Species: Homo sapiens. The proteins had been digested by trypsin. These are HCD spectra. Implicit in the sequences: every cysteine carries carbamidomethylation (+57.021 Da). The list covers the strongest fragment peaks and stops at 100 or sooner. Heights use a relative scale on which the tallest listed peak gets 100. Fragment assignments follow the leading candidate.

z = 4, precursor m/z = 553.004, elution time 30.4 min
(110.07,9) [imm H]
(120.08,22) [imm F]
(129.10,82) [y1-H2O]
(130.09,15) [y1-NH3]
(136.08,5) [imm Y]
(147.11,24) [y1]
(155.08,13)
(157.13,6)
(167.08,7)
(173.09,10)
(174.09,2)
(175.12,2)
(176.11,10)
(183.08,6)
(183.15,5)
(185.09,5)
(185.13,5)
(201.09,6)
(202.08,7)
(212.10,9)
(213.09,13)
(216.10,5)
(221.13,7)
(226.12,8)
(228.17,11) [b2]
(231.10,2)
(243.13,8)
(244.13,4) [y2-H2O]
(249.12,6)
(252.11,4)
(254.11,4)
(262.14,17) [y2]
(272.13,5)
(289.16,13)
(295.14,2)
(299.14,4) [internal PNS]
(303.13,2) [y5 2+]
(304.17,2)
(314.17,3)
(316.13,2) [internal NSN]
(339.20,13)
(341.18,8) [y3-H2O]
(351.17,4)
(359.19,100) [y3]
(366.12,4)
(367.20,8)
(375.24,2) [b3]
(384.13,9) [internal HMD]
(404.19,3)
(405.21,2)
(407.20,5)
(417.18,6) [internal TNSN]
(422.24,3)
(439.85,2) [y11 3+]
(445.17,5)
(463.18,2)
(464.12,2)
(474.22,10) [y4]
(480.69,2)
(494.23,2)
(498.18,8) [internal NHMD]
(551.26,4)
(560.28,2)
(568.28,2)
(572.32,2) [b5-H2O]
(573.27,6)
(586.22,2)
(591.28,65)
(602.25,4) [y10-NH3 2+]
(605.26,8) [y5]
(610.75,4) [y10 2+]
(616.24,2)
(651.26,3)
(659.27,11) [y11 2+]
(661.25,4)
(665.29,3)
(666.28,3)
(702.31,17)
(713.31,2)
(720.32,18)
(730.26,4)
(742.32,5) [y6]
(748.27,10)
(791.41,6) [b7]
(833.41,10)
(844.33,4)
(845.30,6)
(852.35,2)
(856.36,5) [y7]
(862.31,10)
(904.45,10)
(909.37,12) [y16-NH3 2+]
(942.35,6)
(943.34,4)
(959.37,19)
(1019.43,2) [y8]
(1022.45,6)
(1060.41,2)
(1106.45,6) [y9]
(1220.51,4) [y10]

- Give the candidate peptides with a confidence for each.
  VKFTNSNTPNSYNHMDPDK
ID confidence: confident, 99%